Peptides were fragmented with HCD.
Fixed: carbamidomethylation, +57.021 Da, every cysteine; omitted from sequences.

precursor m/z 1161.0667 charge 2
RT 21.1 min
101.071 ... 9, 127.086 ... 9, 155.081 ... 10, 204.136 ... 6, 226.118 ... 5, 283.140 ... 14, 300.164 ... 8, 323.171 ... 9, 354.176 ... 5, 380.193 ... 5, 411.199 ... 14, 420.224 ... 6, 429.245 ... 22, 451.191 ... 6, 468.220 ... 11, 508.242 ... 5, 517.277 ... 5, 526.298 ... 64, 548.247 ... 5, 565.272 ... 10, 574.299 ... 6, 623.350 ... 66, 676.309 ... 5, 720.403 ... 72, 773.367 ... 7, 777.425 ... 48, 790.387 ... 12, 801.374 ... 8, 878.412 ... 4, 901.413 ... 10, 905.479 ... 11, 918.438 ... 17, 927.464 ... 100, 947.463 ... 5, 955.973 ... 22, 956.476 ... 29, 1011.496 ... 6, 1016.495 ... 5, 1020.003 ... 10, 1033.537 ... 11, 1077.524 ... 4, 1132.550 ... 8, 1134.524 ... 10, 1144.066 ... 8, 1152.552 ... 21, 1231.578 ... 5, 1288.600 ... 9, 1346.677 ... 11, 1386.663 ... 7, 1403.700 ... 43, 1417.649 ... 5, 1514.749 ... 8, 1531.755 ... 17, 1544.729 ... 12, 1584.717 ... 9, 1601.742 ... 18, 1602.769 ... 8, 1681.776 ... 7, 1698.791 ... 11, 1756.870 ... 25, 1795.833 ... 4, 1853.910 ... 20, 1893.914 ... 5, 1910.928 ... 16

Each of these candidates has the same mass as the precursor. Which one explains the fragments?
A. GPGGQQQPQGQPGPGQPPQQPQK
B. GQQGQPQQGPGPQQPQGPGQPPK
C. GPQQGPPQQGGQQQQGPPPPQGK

GPQQGPPQQGGQQQQGPPPPQGK, option C. How many b and y ions does each candidate match? 3 for A, 8 for B and 30 for C.

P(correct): 99%
Fragment matches: {"y2": 204.136, "y4": 429.245, "y5": 526.298, "y6": 623.350, "y7": 720.403, "y8": 777.425, "y9": 905.479, "y10": 1033.537, "y13": 1346.677, "y14": 1403.700, "y15": 1531.755, "y17": 1756.870, "y18": 1853.910, "y18(2+)": 927.464, "y19": 1910.928, "y19(2+)": 955.973, "y20(2+)": 1020.003, "y22(2+)": 1132.550, "b2": 155.081, "b3": 283.140, "b4": 411.199, "b5": 468.220, "b6": 565.272, "b8": 790.387, "b9": 918.438, "b13": 1288.600, "b15": 1544.729, "b16": 1601.742, "b17": 1698.791, "b18": 1795.833, "y14-NH3": 1386.663, "y15-NH3": 1514.749, "y19-NH3": 1893.914, "y19-NH3(2+)": 947.463, "y20-NH3(2+)": 1011.496, "b5-NH3": 451.191, "b6-NH3": 548.247, "b9-NH3": 901.413, "b16-NH3": 1584.717, "b17-NH3": 1681.776, "a2": 127.086, "precursor-NH3(2+)": 1152.552, "int PQ": 226.118, "int PPQ": 323.171, "int PQQ": 354.176, "int QGPP": 380.193, "int PPPQ": 420.224, "int PPPPQ": 517.277, "int PPPPQG": 574.299, "imm. Q": 101.071, "y19(2+) isotope": 956.476}